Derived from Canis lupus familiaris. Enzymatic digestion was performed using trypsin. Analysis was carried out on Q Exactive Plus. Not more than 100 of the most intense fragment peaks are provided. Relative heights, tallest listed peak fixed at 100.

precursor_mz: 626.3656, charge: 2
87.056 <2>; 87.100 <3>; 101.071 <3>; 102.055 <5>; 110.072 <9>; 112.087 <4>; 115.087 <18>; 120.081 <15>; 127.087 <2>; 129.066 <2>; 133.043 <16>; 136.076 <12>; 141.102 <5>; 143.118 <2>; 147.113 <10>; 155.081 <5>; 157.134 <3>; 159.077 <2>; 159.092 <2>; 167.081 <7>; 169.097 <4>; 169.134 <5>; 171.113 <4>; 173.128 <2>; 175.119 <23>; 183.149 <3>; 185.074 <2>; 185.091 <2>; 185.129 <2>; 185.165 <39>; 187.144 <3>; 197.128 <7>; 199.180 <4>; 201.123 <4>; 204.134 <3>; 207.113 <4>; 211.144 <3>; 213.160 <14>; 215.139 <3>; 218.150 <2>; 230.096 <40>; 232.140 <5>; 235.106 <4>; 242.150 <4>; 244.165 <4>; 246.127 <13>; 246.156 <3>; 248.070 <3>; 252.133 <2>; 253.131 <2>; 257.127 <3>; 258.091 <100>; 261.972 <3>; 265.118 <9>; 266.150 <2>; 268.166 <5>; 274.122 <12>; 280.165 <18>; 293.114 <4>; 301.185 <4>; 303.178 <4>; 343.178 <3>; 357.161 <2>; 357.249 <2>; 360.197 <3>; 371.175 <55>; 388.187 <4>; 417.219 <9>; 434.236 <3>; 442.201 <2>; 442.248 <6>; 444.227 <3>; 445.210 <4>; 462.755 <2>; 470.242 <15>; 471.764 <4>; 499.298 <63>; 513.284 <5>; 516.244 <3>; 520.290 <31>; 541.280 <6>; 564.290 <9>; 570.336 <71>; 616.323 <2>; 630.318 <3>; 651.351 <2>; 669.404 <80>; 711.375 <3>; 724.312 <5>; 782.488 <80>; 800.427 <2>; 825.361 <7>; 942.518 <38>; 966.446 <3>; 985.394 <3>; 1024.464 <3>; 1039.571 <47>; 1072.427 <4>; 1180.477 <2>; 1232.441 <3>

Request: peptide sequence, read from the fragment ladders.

Charge 2+ and m/z 626.3656 put the neutral mass of the precursor at 1250.717 Da.

For the y series, read from the C-terminus and start from water plus a proton (19.018):
y1 175.119: +156.101 = R
y2 232.140: +57.021 = G
y3 303.178: +71.038 = A
y5 499.298: +196.120 = maybe P + V; order not shown
y6 570.336: +71.038 = A
y7 669.404: +99.068 = V
y8 782.488: +113.084 = L/I
y9 942.518: +160.030 = C(+57.02)
y10 1039.571: +97.053 = P
Intact peptide (MH+) less the final y ion: 212.15 = maybe L/I + V; order not shown

Here is the b series, read from the N-terminus and starting from a proton (1.007):
b2 213.160: +212.153 = maybe L/I + V; order not shown
b4 470.242: +257.082 = maybe C(+57.02) + P, or E + Q; order not shown

Putting the steps together: <gap 212.153>PC(cam)LVA<gap 196.120>AGR. This is not a full sequence. I and L are not distinguished.

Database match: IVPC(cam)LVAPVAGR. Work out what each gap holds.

IV accounts for the 212.153 gap (calc. 212.152).
PV accounts for the 196.120 gap (calc. 196.121).
Its calculated mass is 1250.717 Da, and the precursor gives 1250.717.

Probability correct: 0.99
Ions assigned: 258.09 = internal-PC(cam); 782.49 = y8; 669.40 = y7; 570.34 = y6; 499.30 = y5; 371.18 = internal-PC(cam)L; 1039.57 = y10; 230.10 = internal-PC(cam)-CO; 185.17 = a2; 942.52 = y9; 520.29 = y10 2+; 175.12 = y1; 133.04 = C(cam) immonium; 470.24 = b4; 213.16 = b2; 246.13 = internal-C(cam)L-CO; 274.12 = internal-C(cam)L; 197.13 = internal-VP; 541.28 = internal-PC(cam)LVA; 442.25 = a4; 268.17 = internal-VAP; 141.10 = internal-AP-CO; 169.13 = internal-VP-CO; 232.14 = y2; 303.18 = y3; 112.09 = R-NH3 immonium; 471.76 = y9 2+; 171.11 = internal-VA; 169.10 = internal-AP; 101.07 = internal-AG-CO; 444.23 = internal-C(cam)LVA; 129.07 = internal-AG; 143.12 = internal-VA-CO; 357.16 = internal-VPC(cam)
Further peaks fit a co-eluting peptide: EYLGAIC(cam)SC(cam)TC(cam)FGGQR (3+), giving 293.11 = b2; 360.20 = y3; 417.22 = y4; 564.29 = y5; 825.36 = y7; 985.39 = y8; 1072.43 = y9